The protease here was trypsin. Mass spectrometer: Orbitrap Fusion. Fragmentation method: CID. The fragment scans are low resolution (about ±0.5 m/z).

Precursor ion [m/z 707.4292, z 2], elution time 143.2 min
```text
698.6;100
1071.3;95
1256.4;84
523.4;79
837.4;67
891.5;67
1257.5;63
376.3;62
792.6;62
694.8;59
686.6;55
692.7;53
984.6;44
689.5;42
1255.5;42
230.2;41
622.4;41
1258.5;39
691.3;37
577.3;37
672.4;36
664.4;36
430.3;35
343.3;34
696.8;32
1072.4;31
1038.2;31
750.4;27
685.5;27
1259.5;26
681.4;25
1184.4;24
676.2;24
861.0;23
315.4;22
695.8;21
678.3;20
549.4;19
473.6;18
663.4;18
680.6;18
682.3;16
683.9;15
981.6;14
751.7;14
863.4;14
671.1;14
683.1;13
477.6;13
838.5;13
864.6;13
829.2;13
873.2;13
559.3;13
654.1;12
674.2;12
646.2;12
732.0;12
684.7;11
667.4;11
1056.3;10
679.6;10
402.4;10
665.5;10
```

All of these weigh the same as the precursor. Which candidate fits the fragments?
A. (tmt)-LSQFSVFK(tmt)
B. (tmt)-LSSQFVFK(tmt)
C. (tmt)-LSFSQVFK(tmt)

C - (tmt)-LSFSQVFK(tmt).

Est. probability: 99%
Peak identities:
ion	m/z
a1	315.4
b1	343.3
y1	376.3
a2	402.4
b2	430.3
y2	523.4
a3	549.4
b3-H2O	559.3
b3	577.3
y3	622.4
b4	664.4
b4 M+1	665.5
p-H2O++	698.6
y4	750.4
b5	792.6
y5	837.4
y5 M+1	838.5
b6	891.5
y6	984.6